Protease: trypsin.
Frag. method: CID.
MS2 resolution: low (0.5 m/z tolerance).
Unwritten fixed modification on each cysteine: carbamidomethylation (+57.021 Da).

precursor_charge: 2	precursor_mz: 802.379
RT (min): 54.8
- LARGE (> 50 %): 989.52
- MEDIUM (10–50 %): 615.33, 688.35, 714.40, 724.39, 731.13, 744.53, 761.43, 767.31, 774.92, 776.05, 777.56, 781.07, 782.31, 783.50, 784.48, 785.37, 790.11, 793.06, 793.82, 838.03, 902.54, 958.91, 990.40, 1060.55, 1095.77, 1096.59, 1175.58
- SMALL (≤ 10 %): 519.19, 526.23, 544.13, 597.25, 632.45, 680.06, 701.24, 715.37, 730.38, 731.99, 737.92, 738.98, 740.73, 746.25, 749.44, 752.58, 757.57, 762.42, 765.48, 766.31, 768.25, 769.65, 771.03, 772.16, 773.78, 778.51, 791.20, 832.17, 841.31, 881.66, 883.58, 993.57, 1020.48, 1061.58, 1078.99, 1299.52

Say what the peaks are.
519.19	y5
632.45	y6 +I
761.43	y7 +E
989.52	y9 +PM
1060.55	y10 +A
1175.58	y11 +D
688.35	y13²⁺ +AE
544.13	b5
1299.52	b12
526.23	b5-H2O
597.25	b6-H2O
615.33	b6 or y6-NH3
762.42	y7 M+1
990.40	y9 M+1
1061.58	y10 M+1

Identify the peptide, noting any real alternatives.
1) LDAEDAPMEIDVSAK (confidence 99%)

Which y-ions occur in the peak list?
y5, y6, y7, y9, y10, y11 and y13.

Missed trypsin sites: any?
None.

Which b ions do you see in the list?
b5 and b12.

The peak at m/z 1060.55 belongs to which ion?
At m/z 1060.55: y10, corresponding to the last 10 residues (APMEIDVSAK), charge 1+.